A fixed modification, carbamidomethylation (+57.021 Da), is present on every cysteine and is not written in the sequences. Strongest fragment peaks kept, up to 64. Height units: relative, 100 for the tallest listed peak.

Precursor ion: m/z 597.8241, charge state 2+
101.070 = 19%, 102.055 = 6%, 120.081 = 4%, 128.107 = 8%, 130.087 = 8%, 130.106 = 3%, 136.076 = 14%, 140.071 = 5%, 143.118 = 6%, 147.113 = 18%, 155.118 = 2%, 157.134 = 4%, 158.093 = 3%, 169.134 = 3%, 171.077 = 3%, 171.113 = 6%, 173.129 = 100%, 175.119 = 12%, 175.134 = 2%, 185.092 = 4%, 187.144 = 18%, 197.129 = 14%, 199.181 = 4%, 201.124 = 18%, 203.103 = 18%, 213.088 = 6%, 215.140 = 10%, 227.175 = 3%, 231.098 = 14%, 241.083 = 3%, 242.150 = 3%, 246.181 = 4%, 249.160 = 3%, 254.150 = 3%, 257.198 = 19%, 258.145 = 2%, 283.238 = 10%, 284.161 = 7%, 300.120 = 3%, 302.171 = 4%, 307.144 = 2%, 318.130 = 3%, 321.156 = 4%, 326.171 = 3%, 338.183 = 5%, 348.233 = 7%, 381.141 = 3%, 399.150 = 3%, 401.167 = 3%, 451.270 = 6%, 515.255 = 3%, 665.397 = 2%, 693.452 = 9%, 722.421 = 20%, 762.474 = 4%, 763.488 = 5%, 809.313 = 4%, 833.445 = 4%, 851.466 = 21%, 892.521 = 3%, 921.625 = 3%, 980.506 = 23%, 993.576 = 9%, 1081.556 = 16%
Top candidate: ITEEGTILYR, probability 99%
Modifications: none | Formula: C53H87N13O18 | Precursor mass error: +3.7 ppm | Backbone bonds with an ion: 8 of 9 | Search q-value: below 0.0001 | Observed mass: 1193.634 Da | Order taken from the database: T6-I7
Assigned peaks:
  175.12 y1
  338.18 y2
  451.27 y3
  665.40 y5
  722.42 y6
  851.47 y7
  980.51 y8
  1081.56 y9
  215.14 b2
  158.09 y1-17
  321.16 y2-17
  197.13 b2-18
  326.17 b3-18
  187.14 a2
  102.06 imm. E
  136.08 imm. Y

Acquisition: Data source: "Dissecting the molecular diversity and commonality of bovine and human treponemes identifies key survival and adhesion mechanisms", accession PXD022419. Sample conditions: material: cell pellet. Digested with trypsin. Measured on Q Exactive.